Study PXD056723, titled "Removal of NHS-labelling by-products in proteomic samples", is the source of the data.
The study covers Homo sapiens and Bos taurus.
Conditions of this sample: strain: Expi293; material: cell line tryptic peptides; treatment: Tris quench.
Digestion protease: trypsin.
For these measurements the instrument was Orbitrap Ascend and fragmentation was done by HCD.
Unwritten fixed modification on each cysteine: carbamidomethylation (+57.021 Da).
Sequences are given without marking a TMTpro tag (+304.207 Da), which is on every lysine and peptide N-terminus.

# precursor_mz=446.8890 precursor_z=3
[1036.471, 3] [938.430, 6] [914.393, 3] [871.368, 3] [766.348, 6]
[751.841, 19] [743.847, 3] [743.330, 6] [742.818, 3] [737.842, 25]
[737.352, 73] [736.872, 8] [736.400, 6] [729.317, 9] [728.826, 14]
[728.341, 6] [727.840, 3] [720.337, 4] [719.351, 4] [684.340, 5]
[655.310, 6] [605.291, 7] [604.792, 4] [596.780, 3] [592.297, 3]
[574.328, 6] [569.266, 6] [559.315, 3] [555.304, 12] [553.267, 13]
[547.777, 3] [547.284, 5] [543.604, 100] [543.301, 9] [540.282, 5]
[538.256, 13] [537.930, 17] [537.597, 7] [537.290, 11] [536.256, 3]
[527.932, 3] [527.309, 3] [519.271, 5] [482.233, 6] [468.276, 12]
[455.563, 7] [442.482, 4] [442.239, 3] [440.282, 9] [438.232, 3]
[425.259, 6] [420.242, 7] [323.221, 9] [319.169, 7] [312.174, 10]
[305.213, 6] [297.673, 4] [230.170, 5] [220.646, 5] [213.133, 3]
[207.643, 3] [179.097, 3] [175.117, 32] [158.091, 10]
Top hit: YSEDDIHR
Estimated probability: 99%
Mods: only the fixed ones
Explained intensity: 23%
Precursor neutral mass: 1337.645 Da
Cleavage: one end was not made by the enzyme
Residues the ladder does not order: none
Labelled peaks:
* 175.117 = y1
* 312.174 = y2
* 425.259 = y3
* 213.133 = y3++
* 540.282 = y4
* 655.310 = y5
* 468.276 = b1
* 555.304 = b2
* 684.340 = b3
* 914.393 = b5
* 158.091 = y1-NH3
* 766.348 = y6-H2O
* 537.290 = b2-H2O
* 440.282 = a1
* 527.309 = a2
* 305.213 = whole tag